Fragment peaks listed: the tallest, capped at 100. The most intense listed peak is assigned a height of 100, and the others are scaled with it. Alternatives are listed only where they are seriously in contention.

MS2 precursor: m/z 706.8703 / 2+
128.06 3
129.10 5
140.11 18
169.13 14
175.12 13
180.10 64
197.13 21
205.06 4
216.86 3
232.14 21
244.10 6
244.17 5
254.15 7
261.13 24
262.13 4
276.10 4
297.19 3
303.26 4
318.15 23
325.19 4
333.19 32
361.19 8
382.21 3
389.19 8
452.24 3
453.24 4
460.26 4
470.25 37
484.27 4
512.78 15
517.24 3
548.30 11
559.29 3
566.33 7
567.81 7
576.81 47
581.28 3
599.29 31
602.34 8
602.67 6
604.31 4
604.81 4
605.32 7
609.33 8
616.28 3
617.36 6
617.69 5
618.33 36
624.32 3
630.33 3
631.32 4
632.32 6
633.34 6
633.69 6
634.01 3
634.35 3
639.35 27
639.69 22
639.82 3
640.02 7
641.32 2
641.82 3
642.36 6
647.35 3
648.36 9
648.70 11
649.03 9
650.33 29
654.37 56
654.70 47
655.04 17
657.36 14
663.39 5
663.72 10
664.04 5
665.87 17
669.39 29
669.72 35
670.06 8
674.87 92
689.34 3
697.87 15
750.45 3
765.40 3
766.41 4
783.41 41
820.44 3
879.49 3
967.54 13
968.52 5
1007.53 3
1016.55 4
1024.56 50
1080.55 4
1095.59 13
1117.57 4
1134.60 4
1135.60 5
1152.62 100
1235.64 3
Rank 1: LM[+15.9949]GAGK[+56.0262]K[+56.0262]EHTGR
Assignment confidence: fairly confident
Precursor error: +1.3 ppm
Explained intensity: 57%
Backbone bonds with an ion: 11 of 11
Fragment assignments: 175.12 = y1; 232.14 = y2; 333.19 = y3; 470.25 = y4; 599.29 = y5; 783.41 = y6; 967.54 = y7; 484.27 = y7^2+; 1024.56 = y8; 512.78 = y8^2+; 1095.59 = y9; 548.30 = y9^2+; 1152.62 = y10; 576.81 = y10^2+; 650.33 = y11^2+; 261.13 = b2; 318.15 = b3; 389.19 = b4; 630.33 = b6; 1080.55 = b9; 452.24 = y4-H2O; 581.28 = y5-H2O; 765.40 = y6-H2O; 1007.53 = y8-NH3; 1134.60 = y10-H2O; 567.81 = y10-H2O^2+; 618.33 = y11-CH4SO^2+; 641.32 = y11-H2O^2+; 641.82 = y11-NH3^2+; 197.13 = b2-CH4SO; 254.15 = b3-CH4SO; 325.19 = b4-CH4SO; 382.21 = b5-CH4SO; 566.33 = b6-CH4SO; 750.45 = b7-CH4SO; 879.49 = b8-CH4SO; 1016.55 = b9-CH4SO; 361.19 = a4; 602.34 = a6; 674.87 = prec-CH4SO^2+; 697.87 = prec-H2O^2+; 205.06 = int(M[+15.9949]G); 276.10 = int(M[+15.9949]GA); 1135.60 = y10-H2O M+1

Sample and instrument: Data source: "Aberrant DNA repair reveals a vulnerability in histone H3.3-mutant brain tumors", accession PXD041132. Source organism: Homo sapiens. Conditions of this sample: strain: U2OS; material: cells (histone gel bands from total extract). The digestion used trypsin. Instrument: Q Exactive HF (fragmentation by HCD).